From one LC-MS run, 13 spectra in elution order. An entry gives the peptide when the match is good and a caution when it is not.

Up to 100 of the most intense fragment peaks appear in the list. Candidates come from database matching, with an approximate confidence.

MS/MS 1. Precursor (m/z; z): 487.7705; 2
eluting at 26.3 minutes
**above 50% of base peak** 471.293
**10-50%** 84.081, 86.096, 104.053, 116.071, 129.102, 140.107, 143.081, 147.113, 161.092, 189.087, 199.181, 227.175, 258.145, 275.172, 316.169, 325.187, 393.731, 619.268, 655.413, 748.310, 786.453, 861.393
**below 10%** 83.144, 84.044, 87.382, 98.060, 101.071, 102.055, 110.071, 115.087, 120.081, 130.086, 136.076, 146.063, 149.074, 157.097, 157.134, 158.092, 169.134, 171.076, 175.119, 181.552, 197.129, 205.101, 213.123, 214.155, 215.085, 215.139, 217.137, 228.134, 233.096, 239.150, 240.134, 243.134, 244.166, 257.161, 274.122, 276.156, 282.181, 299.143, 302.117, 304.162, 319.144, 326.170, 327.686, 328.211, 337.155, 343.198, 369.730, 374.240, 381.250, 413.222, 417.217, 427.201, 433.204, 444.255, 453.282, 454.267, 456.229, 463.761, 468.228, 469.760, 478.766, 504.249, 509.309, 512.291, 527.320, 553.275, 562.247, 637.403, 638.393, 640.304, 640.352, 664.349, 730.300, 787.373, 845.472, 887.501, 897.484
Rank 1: STMK[Propionyl]PVQK, fairly confident
Modified residues: propionylation on K4 | Theoretical neutral mass: 973.5267 Da | Precursor error: -0.2 ppm | Protein match: Endoplasmic reticulum chaperone BiP (HSPA5, P11021) | Taxon: Homo sapiens
Interpreted peaks: 84.044 is Q-NH3 immonium, 84.081 is K-NH3 immonium, 101.071 is Q immonium, 104.053 is M immonium, 129.102 is y1-H2O, 130.086 is y1-NH3, 147.113 is y1, 161.092 is a2, 169.134 is internal-PV-CO, 171.076 is b2-H2O, 189.087 is b2, 197.129 is internal-PV, 205.101 is internal-TM-CO, 215.085 is internal-TM-H2O, 228.134 is internal-VQ, 233.096 is internal-TM, 257.161 is y2-H2O, 258.145 is y2-NH3, 275.172 is y2, 282.181 is internal-K[Propionyl]P, 302.117 is b3-H2O, 316.169 is internal-MK[Propionyl], 325.187 is internal-PVQ, 328.211 is y5^2, 374.240 is y3, 381.250 is internal-K[Propionyl]PV, 393.731 is y6^2, 413.222 is internal-MK[Propionyl]P, 417.217 is internal-TMK[Propionyl], 444.255 is y7^2, 453.282 is y4-H2O, 454.267 is y4-NH3, 471.293 is y4, 478.766 is p-H2O^2, 504.249 is b4, 509.309 is internal-K[Propionyl]PVQ, 512.291 is internal-MK[Propionyl]PV, 638.393 is y5-NH3, 655.413 is y5, 786.453 is y6, 887.501 is y7

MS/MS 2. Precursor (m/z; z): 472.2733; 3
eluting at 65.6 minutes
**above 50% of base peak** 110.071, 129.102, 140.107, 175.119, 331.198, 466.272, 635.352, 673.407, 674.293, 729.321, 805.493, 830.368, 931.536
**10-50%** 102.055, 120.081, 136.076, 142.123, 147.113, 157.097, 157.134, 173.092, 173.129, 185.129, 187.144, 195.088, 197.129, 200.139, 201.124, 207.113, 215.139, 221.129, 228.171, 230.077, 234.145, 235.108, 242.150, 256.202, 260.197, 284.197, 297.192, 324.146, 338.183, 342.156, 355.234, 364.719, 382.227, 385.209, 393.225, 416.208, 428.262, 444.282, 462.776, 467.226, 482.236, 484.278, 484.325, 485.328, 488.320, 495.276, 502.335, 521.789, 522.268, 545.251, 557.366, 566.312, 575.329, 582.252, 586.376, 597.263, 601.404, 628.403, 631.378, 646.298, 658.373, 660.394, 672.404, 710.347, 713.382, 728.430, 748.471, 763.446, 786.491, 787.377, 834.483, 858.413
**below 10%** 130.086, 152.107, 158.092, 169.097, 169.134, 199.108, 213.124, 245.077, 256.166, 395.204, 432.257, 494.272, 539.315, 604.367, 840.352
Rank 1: VK[Propionyl]AEPAKIEAFR, fairly confident
Modified residues: propionylation on K2 | Theoretical neutral mass: 1413.7980 Da | Precursor error: +0.0 ppm | Protein match: Phosphoglycerate kinase 1 (PGK1, P00558) | Taxon: Homo sapiens
Interpreted peaks: 102.055 is E immonium, 120.081 is F immonium, 158.092 is y1-NH3, 175.119 is y1, 256.202 is a2, 284.197 is b2, 297.192 is internal-PAK, 355.234 is b3, 382.227 is y6^2, 385.209 is internal-K[Propionyl]AE, 393.225 is y3, 466.272 is y8^2, 484.278 is b4, 521.789 is y9-H2O^2, 522.268 is y4, 566.312 is y10^2, 635.352 is y5, 658.373 is y11^2, 763.446 is y6, 834.483 is y7, 931.536 is y8

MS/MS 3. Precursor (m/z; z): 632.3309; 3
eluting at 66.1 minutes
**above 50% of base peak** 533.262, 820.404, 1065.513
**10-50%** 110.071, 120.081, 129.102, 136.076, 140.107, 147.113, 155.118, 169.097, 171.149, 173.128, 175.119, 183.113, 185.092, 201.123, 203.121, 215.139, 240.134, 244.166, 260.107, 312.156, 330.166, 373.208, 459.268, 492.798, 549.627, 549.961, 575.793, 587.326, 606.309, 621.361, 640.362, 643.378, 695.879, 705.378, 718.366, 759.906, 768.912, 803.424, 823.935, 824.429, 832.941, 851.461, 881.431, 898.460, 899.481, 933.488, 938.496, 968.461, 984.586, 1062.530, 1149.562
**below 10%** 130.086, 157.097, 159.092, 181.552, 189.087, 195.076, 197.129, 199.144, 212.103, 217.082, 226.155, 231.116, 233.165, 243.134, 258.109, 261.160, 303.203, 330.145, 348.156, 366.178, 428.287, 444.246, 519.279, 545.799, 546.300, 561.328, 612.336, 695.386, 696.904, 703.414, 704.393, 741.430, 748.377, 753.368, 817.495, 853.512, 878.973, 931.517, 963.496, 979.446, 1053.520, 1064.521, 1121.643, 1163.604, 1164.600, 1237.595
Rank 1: VMQEQGTHPK[Propionyl]FQK[Propionyl]PK, fairly confident
Modified residues: propionylation on K10 and propionylation on K13 | Theoretical neutral mass: 1893.9771 Da | Precursor error: -3.3 ppm | Protein match: Myosin-9 (MYH9, P35579) | Taxon: Homo sapiens
Interpreted peaks: 110.071 is H immonium, 120.081 is F immonium, 129.102 is y1-H2O, 130.086 is y1-NH3, 147.113 is y1, 203.121 is a2, 226.155 is y2-H2O, 231.116 is b2, 244.166 is y2, 428.287 is y3, 492.798 is y7^2, 561.328 is y8^2, 640.362 is y10^2, 695.386 is y11-H2O^2, 695.879 is y11-NH3^2, 703.414 is y5, 704.393 is y11^2, 741.430 is internal-PK[Propionyl]FQK[Propionyl], 759.906 is y12-H2O^2, 768.912 is y12^2, 823.935 is y13-H2O^2, 824.429 is y13-NH3^2, 832.941 is y13^2, 898.460 is y14^2, 984.586 is y7, 1121.643 is y8

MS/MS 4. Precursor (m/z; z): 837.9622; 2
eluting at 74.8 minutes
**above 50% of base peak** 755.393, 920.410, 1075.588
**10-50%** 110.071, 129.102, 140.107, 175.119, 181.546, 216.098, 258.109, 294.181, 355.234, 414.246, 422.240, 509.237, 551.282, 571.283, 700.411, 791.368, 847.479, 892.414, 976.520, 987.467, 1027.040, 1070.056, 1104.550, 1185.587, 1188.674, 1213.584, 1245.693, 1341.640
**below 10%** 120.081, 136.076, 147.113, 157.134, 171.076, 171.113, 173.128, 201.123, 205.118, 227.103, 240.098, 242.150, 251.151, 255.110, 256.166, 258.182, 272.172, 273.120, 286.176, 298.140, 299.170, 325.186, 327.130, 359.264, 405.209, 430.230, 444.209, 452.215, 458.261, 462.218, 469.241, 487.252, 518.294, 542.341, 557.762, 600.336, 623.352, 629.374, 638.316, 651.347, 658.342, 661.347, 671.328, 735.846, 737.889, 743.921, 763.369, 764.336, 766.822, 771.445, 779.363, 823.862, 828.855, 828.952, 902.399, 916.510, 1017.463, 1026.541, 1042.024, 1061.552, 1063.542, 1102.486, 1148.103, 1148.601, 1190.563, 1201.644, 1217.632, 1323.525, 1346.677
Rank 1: STGK[Propionyl]GIVEFASKPAAR, fairly confident
Modified residues: propionylation on K4 | Theoretical neutral mass: 1673.9101 Da | Precursor error: -0.1 ppm | Protein match: Splicing factor, proline- and glutamine-rich (SFPQ, P23246) | Taxon: Homo sapiens
Interpreted peaks: 120.081 is F immonium, 171.076 is b2-H2O, 175.119 is y1, 299.170 is internal-GK[Propionyl]G, 355.234 is internal-K[Propionyl]GI, 414.246 is y4, 430.230 is b4, 469.241 is b5-H2O, 487.252 is b5, 542.341 is y5, 600.336 is b6, 623.352 is y12^2, 629.374 is y6, 700.411 is y7, 743.921 is y14^2, 828.952 is p-H2O^2, 847.479 is y8, 976.520 is y9, 1075.588 is y10, 1188.674 is y11, 1245.693 is y12

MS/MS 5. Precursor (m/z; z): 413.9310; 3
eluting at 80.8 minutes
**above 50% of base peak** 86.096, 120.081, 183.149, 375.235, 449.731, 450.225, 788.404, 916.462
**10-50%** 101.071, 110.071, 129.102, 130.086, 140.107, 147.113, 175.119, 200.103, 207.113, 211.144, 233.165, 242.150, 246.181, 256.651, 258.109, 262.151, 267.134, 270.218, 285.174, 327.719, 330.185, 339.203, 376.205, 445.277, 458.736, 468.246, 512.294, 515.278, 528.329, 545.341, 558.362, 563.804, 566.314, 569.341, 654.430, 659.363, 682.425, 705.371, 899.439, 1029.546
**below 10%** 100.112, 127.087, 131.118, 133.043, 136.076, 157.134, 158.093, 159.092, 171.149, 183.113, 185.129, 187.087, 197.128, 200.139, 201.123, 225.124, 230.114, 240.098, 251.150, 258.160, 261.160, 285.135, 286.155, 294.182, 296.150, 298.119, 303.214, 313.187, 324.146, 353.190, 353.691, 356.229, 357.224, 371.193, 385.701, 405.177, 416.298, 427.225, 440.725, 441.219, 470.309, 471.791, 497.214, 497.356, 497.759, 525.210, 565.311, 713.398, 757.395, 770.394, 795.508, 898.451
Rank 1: K[Propionyl]IRDILAQVK, fairly confident
Modified residues: propionylation on K1 | Theoretical neutral mass: 1238.7711 Da | Precursor error: +0.1 ppm | Protein match: Insulin-like growth factor 2 mRNA-binding protein 1 (IGF2BP1, Q9NZI8) | Taxon: Homo sapiens
Interpreted peaks: 86.096 is L/I immonium, 101.071 is Q immonium, 129.102 is y1-H2O, 130.086 is y1-NH3, 147.113 is y1, 157.134 is a1, 246.181 is y2, 270.218 is a2, 285.174 is b4^2, 356.229 is y3-H2O, 445.277 is y4, 471.791 is y8^2, 528.329 is y9^2, 558.362 is y5, 569.341 is b4, 654.430 is a5, 682.425 is b5, 795.508 is b6

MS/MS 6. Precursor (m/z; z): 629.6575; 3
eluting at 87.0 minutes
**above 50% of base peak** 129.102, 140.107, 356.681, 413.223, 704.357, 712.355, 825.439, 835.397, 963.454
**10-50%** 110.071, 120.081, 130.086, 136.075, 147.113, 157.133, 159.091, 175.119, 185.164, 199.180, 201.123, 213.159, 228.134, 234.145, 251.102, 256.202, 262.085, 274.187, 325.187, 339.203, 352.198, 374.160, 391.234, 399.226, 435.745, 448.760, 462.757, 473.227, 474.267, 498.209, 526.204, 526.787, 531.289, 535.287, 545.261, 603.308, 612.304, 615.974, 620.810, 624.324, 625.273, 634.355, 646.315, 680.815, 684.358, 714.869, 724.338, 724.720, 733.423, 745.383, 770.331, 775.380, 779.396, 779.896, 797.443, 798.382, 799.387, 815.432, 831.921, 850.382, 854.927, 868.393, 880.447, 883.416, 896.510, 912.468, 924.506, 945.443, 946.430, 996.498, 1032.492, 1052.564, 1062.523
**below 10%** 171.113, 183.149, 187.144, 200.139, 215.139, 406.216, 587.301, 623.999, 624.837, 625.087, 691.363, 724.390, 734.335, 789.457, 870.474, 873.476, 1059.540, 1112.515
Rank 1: GC[Carbamidomethyl]RPGK[Propionyl]IVQMTEAEVR, fairly confident
Modified residues: carbamidomethylation on C2 and propionylation on K6 | Theoretical neutral mass: 1885.9502 Da | Precursor error: +0.2 ppm | Protein match: Serine/threonine-protein phosphatase PP1-beta catalytic subunit (PPP1CB, P62140) | Taxon: Homo sapiens
Interpreted peaks: 175.119 is y1, 274.187 is y2, 339.203 is internal-PGK[Propionyl], 356.681 is b6^2, 374.160 is b3, 413.223 is b7^2, 462.757 is b8^2, 473.227 is y8-H2O^2, 474.267 is y4, 526.787 is b9^2, 603.308 is y5, 684.358 is a6, 704.357 is y6, 712.355 is b6, 797.443 is a7, 798.382 is b14-H2O^2, 825.439 is b7, 835.397 is y7, 896.510 is a8, 924.506 is b8, 945.443 is y8-H2O, 946.430 is y8-NH3, 963.454 is y8, 1052.564 is b9, 1062.523 is y9

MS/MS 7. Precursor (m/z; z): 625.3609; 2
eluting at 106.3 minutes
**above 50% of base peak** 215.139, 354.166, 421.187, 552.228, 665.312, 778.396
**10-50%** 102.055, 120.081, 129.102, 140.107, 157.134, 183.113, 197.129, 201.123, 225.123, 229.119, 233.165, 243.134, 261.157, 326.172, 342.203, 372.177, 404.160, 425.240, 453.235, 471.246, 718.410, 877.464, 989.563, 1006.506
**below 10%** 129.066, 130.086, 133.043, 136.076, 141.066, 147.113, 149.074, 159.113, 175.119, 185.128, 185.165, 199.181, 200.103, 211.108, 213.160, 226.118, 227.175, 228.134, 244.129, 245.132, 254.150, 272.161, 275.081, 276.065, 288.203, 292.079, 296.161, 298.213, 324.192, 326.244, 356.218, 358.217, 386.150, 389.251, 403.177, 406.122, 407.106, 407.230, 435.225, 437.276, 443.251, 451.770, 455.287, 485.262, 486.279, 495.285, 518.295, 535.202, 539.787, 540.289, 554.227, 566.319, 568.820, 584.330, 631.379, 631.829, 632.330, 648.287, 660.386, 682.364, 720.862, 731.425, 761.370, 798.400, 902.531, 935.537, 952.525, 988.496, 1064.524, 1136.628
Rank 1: LFSK[Propionyl]SIETLR, tentative
Interpreted peaks: 102.055 is E immonium, 120.081 is F immonium, 175.119 is y1, 233.165 is a2, 261.157 is b2, 288.203 is y2, 389.251 is y3, 443.251 is y7-NH3^2, 451.770 is y7^2, 486.279 is y8-H2O^2, 495.285 is y8^2, 518.295 is y4, 568.820 is y9^2, 631.379 is y5, 718.410 is y6, 902.531 is y7, 989.563 is y8, 1136.628 is y9

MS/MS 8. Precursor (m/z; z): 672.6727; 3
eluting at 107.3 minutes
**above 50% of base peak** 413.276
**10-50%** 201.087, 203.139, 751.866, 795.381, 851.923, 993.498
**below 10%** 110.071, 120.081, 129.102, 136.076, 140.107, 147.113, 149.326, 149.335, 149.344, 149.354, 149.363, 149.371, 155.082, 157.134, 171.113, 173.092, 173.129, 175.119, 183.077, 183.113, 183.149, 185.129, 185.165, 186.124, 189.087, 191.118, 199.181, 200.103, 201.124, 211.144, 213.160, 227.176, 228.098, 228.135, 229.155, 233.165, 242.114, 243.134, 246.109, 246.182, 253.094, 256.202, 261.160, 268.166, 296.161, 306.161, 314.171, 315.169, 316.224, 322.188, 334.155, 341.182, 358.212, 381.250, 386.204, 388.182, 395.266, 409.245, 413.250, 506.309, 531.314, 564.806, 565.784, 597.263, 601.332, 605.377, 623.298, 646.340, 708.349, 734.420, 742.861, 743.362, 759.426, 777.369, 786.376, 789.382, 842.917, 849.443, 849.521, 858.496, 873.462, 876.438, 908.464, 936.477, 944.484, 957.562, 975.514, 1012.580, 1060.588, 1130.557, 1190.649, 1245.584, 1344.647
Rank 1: EALLSSAVDHGSDEVK[Propionyl]FR, fairly confident
Modified residues: propionylation on K16 | Theoretical neutral mass: 2014.9960 Da | Precursor error: +0.1 ppm | Protein match: T-complex protein 1 subunit beta (CCT2, P78371) | Taxon: Homo sapiens
Interpreted peaks: 110.071 is H immonium, 120.081 is F immonium, 157.134 is internal-AL-CO, 171.113 is internal-AV, 173.092 is a2, 173.129 is internal-LS-CO, 175.119 is y1, 183.077 is b2-H2O, 183.113 is internal-LS-H2O, 185.129 is internal-AL, 199.181 is internal-LL-CO, 201.087 is b2, 201.124 is internal-LS, 227.176 is internal-LL, 228.098 is internal-SSA-H2O, 246.109 is internal-SSA, 253.094 is internal-DH, 296.161 is b3-H2O, 314.171 is b3, 322.188 is y2, 409.245 is b4-H2O, 506.309 is y3, 565.784 is y9^2, 605.377 is y4, 623.298 is y10^2, 708.349 is y12^2, 734.420 is y5, 742.861 is y13-H2O^2, 743.362 is y13-H2O^2 M+1, 751.866 is y13^2, 786.376 is y14-H2O^2, 795.381 is y14^2, 842.917 is y15-H2O^2, 849.443 is y6, 851.923 is y15^2, 908.464 is y16^2, 936.477 is y7, 993.498 is y8, 1130.557 is y9, 1245.584 is y10, 1344.647 is y11

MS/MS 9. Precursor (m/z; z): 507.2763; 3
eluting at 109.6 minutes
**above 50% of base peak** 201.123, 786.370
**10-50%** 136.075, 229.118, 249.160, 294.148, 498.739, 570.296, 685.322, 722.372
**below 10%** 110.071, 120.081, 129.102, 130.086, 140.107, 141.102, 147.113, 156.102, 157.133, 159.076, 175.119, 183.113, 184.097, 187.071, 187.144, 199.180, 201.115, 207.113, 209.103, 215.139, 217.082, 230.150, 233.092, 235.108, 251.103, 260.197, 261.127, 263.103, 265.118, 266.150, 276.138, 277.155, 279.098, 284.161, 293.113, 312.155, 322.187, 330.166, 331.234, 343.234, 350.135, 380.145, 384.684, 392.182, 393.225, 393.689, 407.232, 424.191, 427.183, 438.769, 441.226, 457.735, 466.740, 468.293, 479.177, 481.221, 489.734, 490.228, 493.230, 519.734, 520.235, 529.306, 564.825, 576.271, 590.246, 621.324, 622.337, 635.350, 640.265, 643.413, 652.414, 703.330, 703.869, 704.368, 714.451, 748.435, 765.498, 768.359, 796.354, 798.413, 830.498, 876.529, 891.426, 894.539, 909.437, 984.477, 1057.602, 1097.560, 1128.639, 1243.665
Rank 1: LYDAYELK[Propionyl]HALK, fairly confident
Modified residues: propionylation on K8 | Theoretical neutral mass: 1518.8082 Da | Precursor error: -0.8 ppm | Protein match: Annexin A5 (ANXA5, P08758) | Taxon: Homo sapiens
Interpreted peaks: 110.071 is H immonium, 129.102 is y1-H2O, 130.086 is y1-NH3, 136.075 is Y immonium, 147.113 is y1, 249.160 is a2, 260.197 is y2, 277.155 is b2, 322.187 is internal-HAL, 331.234 is y3, 350.135 is internal-YDA, 392.182 is b3, 393.225 is internal-K[Propionyl]HA, 438.769 is y7-H2O^2, 468.293 is y4, 479.177 is internal-DAYE, 529.306 is y8^2, 564.825 is y9^2, 622.337 is y10^2, 652.414 is y5, 703.869 is y11^2, 704.368 is y11^2 M+1, 765.498 is y6, 876.529 is y7-H2O, 894.539 is y7, 1057.602 is y8, 1128.639 is y9, 1243.665 is y10

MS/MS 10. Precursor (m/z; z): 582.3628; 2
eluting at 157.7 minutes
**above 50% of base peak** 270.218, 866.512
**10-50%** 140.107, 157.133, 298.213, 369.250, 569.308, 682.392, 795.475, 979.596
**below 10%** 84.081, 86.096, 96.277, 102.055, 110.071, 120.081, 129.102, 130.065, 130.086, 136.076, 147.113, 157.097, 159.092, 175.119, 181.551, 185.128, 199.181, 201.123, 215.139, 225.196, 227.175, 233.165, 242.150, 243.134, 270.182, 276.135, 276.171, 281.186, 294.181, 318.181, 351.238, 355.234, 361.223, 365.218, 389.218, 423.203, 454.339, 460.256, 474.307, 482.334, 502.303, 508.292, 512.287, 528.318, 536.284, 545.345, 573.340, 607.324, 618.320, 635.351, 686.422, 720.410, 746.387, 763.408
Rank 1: K[Propionyl]IAILGFAFK, fairly confident
Modified residues: propionylation on K1 | Theoretical neutral mass: 1162.7114 Da | Precursor error: -0.3 ppm | Protein match: UDP-glucose 6-dehydrogenase (UGDH, O60701) | Taxon: Homo sapiens
Interpreted peaks: 84.081 is K-NH3 immonium, 86.096 is L/I immonium, 120.081 is F immonium, 129.102 is y1-H2O, 130.086 is y1-NH3, 147.113 is y1, 157.133 is a1, 185.128 is internal-IA, 199.181 is internal-IL-CO, 227.175 is internal-IL, 270.218 is a2, 276.135 is internal-GFA, 276.171 is y2-H2O, 281.186 is b2-NH3, 294.181 is y2, 298.213 is b2, 318.181 is internal-LGF, 351.238 is b3-H2O, 355.234 is internal-AILG, 365.218 is y3, 369.250 is b3, 389.218 is internal-LGFA, 423.203 is internal-GFAF, 454.339 is a4, 482.334 is b4, 512.287 is y4, 569.308 is y5, 682.392 is y6, 795.475 is y7, 866.512 is y8, 979.596 is y9

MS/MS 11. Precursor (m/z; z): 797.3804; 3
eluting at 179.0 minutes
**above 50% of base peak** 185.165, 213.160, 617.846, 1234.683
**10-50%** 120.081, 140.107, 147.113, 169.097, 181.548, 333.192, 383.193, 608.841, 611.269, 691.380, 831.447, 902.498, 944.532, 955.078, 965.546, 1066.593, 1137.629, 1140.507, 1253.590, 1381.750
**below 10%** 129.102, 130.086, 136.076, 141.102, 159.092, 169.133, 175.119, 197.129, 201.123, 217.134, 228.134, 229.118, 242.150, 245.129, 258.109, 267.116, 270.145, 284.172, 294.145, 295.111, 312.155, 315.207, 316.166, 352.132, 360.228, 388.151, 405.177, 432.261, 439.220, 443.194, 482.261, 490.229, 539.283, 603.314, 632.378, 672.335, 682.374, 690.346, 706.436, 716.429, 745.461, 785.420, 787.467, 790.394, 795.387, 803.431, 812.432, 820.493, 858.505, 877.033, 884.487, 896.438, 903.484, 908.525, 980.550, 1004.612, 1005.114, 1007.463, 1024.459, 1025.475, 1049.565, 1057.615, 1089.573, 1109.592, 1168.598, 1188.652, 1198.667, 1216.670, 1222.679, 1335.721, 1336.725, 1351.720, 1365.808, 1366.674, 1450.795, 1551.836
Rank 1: MYGISLC[Carbamidomethyl]QAILDETK[Propionyl]GDYEK, tentative
Interpreted peaks: 129.102 is y1-H2O, 130.086 is y1-NH3, 136.076 is Y immonium, 147.113 is y1, 267.116 is a2, 295.111 is b2, 352.132 is b3, 439.220 is y3, 611.269 is y5, 795.387 is y6, 896.438 is y7, 1007.463 is y8-H2O, 1024.459 is b9, 1025.475 is y8, 1140.507 is y9, 1253.590 is y10, 1366.674 is y11

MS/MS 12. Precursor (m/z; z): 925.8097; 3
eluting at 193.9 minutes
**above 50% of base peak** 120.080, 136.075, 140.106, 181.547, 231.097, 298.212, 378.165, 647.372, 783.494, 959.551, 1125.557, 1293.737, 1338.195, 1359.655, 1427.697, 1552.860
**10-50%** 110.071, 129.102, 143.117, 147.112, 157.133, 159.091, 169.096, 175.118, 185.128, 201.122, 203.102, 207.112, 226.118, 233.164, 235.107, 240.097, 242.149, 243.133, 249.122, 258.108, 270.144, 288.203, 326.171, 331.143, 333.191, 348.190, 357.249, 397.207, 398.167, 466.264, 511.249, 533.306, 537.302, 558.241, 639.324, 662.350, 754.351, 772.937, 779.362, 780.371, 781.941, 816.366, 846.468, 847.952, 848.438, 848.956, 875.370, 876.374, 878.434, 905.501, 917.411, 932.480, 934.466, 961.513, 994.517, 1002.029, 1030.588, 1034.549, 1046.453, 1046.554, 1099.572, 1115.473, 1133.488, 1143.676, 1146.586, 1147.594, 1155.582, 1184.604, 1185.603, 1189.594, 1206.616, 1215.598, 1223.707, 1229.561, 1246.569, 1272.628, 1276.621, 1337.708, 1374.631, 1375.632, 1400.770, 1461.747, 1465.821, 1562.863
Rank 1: HSFGPLDYESLQQELALK[Propionyl]ETVWK via the M+1 peak, fairly confident
Modified residues: propionylation on K18 | Theoretical neutral mass: 2773.3963 Da | Protein match: Isoform 3 of Glutaminase kidney isoform, mitochondrial (GLS, O94925-3) | Taxon: Homo sapiens
Interpreted peaks: 110.071 is H immonium, 120.080 is F immonium, 129.102 is y1-H2O, 136.075 is Y immonium, 147.112 is y1, 159.091 is W immonium, 298.212 is internal-LAL, 326.171 is internal-PLD, 333.191 is y2, 533.306 is y4, 558.241 is b10-H2O^2, 639.324 is b6, 662.350 is y5, 754.351 is b7, 816.366 is b14^2, 846.468 is y6, 917.411 is b8, 959.551 is y7, 1002.029 is y16-H2O^2, 1030.588 is y8, 1046.453 is b9, 1115.473 is b10-H2O, 1133.488 is b10, 1143.676 is y9, 1246.569 is b11, 1374.631 is b12, 1375.632 is b12 M+1, 1400.770 is y11

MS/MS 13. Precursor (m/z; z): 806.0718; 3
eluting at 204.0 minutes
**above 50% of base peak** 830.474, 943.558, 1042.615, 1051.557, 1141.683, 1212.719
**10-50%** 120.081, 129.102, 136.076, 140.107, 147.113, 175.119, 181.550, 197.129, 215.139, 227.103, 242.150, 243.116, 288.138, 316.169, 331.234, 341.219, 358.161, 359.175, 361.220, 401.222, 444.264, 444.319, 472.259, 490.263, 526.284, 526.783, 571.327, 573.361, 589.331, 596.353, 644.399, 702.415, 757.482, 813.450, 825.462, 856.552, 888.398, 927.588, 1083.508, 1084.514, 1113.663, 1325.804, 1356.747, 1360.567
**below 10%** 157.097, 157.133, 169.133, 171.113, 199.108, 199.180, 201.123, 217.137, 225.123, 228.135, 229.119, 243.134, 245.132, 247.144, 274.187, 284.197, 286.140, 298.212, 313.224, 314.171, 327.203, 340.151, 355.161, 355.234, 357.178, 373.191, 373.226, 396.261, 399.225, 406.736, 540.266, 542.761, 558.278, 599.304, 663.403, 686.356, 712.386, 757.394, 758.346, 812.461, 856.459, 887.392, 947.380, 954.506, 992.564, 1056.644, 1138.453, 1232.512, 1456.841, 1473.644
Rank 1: ELDLSNN[Deamidated]C[Carbamidomethyl]LGDAGILQLVESVR, tentative; or ELDLSN[Deamidated]NC[Carbamidomethyl]LGDAGILQLVESVR, tentative
Protein match: Ribonuclease inhibitor (RNH1, P13489) | Taxon: Homo sapiens
Interpreted peaks (best match): 175.119 is y1, 215.139 is a2, 225.123 is b2-H2O, 242.150 is internal-AGI, 243.134 is b2, 274.187 is y2, 284.197 is internal-GIL, 286.140 is internal-LGD, 340.151 is b3-H2O, 341.219 is internal-QLV, 355.234 is internal-ILQ, 357.178 is internal-LGDA, 358.161 is b3, 361.220 is y3, 406.736 is y7-H2O^2, 490.263 is y4, 540.266 is b5-H2O, 558.278 is b5, 589.331 is y5, 702.415 is y6, 812.461 is y7-H2O, 813.450 is y7-NH3, 830.474 is y7, 943.558 is y8, 947.380 is b8, 1056.644 is y9, 1113.663 is y10, 1232.512 is b11, 1356.747 is y13, 1360.567 is b13, 1473.644 is b14

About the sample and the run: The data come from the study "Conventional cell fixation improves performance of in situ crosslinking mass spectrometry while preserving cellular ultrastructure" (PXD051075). Species listed for the study: Escherichia coli and Homo sapiens. Sample conditions: strain: A549; material: cells; treatment: no fixation; dose: 1 mM labeling reagent; time: 30 min labeling; medium: Ham's F-12K with 10% FBS. Protein cleavage by trypsin. Recorded with HCD fragmentation (instrument: Orbitrap Eclipse).